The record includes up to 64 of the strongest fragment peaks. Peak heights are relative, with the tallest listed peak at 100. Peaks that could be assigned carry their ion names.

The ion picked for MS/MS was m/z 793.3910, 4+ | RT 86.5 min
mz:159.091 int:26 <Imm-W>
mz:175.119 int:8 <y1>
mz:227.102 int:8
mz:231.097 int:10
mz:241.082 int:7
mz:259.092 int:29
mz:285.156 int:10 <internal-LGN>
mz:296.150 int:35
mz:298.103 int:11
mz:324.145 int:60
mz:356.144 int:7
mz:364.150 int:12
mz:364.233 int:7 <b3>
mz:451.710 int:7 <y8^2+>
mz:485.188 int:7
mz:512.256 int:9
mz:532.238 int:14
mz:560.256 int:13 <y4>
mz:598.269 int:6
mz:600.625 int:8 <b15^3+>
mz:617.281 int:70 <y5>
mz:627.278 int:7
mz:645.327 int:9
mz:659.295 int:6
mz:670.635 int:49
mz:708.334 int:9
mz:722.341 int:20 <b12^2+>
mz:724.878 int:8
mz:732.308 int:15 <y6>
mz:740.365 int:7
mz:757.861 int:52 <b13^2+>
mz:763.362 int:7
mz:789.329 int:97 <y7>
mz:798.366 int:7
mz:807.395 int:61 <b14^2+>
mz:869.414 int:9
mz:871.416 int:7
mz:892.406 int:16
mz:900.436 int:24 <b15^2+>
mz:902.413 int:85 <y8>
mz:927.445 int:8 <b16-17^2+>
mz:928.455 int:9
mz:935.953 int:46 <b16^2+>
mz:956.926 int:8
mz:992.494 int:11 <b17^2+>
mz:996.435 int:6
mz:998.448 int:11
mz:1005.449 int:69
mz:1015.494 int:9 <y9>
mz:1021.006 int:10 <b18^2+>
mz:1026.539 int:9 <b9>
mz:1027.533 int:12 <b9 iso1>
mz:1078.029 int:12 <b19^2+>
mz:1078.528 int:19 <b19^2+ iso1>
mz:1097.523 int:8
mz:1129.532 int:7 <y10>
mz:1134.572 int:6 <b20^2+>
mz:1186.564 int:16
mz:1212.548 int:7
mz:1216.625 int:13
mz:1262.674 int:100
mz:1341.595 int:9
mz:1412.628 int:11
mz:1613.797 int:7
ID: LLHSPHQNVC[Carbamidomethyl]EQAVWALGNIIGDGPQC[Carbamidomethyl]R isolated at M+1 (prob. 90%)
PTMs: carbamidomethylation on C10 and carbamidomethylation on C27
Molecular formula: C136H213N43O41S2
Matched intensity: 51%
Cleavages seen: 16 of 27
Organism: Homo sapiens
Stretches of unproven order: L1-H3, S4-V9, C10-Q12, P25-C27

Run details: Species: Homo sapiens. The protease used was trypsin. For these spectra the fragmentation method was HCD.